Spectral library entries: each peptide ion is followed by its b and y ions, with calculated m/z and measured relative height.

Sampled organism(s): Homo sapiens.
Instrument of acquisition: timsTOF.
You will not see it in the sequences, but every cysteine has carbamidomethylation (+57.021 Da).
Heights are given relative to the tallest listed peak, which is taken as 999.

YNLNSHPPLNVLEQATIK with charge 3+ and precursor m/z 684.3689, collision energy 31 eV
278.114 288 b2
361.245 382 y3
560.340 141 y5
661.888 523 y12++
689.383 999 y6
729.331 322 b6
730.417 738 y13++
802.467 329 y7
830.954 537 y15++
887.497 778 y16++
944.518 503 y17++
1015.578 114 y9
1150.564 141 b10

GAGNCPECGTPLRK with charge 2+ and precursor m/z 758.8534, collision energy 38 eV
460.161 500 b5
513.351 96 y4
557.214 384 b6
671.420 999 y6
686.256 519 b7
831.451 317 y7
1057.546 230 y9

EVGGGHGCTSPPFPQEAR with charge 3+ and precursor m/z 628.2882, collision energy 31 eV
375.199 245 y3
471.246 892 y8++
503.257 260 y4
520.217 270 b11++
600.310 658 y5
742.341 535 y13++
747.378 464 y6
754.294 296 b8
827.873 316 y16++
844.431 999 y7
855.341 122 b9
941.484 372 y8
942.373 316 b10

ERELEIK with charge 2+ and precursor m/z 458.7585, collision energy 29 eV
260.197 255 y2
286.151 104 b2
389.239 40 y3
415.194 133 b3
502.324 72 y4
528.278 136 b4
631.366 29 y5
657.320 999 b5
770.404 209 b6
787.467 142 y6

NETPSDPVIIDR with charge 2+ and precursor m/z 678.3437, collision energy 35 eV
244.093 566 b2
345.140 999 b3
403.230 778 y3
516.314 416 y4
615.382 451 y5
644.252 690 b6
712.435 734 y6
827.462 97 y7
914.494 442 y8
1011.547 389 y9
1112.595 530 y10

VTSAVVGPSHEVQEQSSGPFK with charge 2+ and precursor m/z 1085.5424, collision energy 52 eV
288.155 503 b3
359.193 421 b4
458.261 669 b5
614.351 537 b7
622.320 999 y6
798.436 371 b9
1007.479 223 y9
1613.755 355 y15

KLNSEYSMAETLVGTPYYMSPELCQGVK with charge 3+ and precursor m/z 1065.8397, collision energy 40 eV
246.181 541 y2
572.304 275 b5
591.292 458 y5
684.329 624 b12++
733.863 575 b13++
735.367 899 b6
762.374 333 b14++
786.365 708 y13++
812.898 999 b15++
822.399 425 b7
865.400 658 y15++
930.471 608 y8
953.440 549 b8
1017.503 441 y9
1022.000 616 y18++
1024.488 624 b18++
1311.607 183 y11
1420.645 466 y25++
1624.789 275 b15

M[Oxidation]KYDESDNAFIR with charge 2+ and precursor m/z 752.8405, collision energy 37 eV
435.271 745 y3
439.201 967 b3
554.228 919 b4
683.271 999 b5
822.410 951 y7
885.329 951 b7
1066.480 412 y9
1217.478 824 b10
1229.543 159 y10

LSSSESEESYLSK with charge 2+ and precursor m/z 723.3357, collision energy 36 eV
375.187 999 b4
504.230 389 b5
510.292 595 y4
597.324 412 y5
726.367 690 y6
855.409 460 y7
942.441 745 y8
1245.548 270 y11

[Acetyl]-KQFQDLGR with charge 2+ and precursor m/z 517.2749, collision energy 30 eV
299.171 609 b2
345.224 686 y3
689.325 810 b5
735.378 804 y6
859.431 112 b7
863.437 999 y7

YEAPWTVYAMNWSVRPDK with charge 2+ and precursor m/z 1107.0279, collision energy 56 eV
359.193 726 y3
364.150 858 b3
461.203 444 b4
515.294 797 y4
647.282 262 b5
701.394 979 y6
748.330 767 b6
847.398 212 b7
887.473 282 y7
1001.516 777 y8
1010.462 202 b8
1081.499 404 b9
1132.557 999 y9
1203.594 91 y10
1366.657 313 y11
1465.726 343 y12

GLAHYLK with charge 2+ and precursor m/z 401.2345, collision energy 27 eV
260.197 328 y2
379.209 999 b4
423.260 734 y3
542.272 656 b5
560.319 905 y4
631.356 780 y5
655.356 937 b6

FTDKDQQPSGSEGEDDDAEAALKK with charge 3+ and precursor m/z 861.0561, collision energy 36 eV
530.366 244 y5
753.821 584 b14++
859.889 999 y17++
863.389 383 b7
1047.474 893 b9
1075.527 638 y10
1320.570 96 b12

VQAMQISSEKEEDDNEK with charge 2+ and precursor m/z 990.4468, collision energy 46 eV
228.134 898 b2
430.212 806 b4
558.270 467 b5
620.252 999 y5
671.354 394 b6
749.295 522 y6
758.387 165 b7
1309.539 596 y11
1550.682 101 y13